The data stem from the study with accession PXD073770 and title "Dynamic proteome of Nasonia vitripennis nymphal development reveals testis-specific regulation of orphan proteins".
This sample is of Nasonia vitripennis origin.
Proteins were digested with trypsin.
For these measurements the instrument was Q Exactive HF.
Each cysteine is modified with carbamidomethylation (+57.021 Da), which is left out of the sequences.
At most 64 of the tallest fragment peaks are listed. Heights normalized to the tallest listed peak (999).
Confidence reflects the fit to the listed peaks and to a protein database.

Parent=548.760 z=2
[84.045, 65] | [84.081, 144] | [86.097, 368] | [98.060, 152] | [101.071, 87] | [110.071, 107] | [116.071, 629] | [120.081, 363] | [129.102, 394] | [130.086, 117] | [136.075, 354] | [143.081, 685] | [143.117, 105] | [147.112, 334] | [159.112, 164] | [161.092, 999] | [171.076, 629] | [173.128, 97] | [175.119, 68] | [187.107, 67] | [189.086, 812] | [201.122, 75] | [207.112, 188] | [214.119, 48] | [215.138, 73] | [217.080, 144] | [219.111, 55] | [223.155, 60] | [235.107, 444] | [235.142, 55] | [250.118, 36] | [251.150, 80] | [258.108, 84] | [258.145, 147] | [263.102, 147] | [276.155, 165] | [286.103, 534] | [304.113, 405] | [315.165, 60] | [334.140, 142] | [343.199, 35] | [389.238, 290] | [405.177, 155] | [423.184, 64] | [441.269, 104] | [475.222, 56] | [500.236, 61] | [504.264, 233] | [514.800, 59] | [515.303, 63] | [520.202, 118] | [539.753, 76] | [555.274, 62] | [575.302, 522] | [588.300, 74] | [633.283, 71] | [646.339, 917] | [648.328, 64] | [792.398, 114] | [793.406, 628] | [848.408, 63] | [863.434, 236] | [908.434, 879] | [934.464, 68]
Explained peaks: 84.05 imm(E-H2O); 84.08 imm(K-NH3); 86.10 imm(L/I); 120.08 imm(F); 129.10 y1-H2O; 130.09 y1-NH3; 143.08 int(AA); 147.11 y1; 161.09 a2; 171.08 b2-H2O; 189.09 b2; 217.08 int(TD); 219.11 int(FA); 235.11 int(DF-CO); 258.11 int(AAD); 258.15 y2-H2O; 263.10 int(DF); 276.16 y2; 286.10 b3-H2O; 304.11 b3; 334.14 int(DFA); 389.24 y3; 405.18 int(DFAA); 504.26 y4; 539.75 precursor-H2O^2+; 575.30 y5; 646.34 y6; 793.41 y7; 908.43 y8
Match: STDFAADLEK (confidence 0.99)
Mods: none | Chemical formula: C47H73N11O19 | Calculated mass: 1095.5084 Da | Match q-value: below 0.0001 | Species: Nasonia vitripennis | Precursor neutral mass: 1095.505 Da | Residues whose order the peaks leave open: S1-T2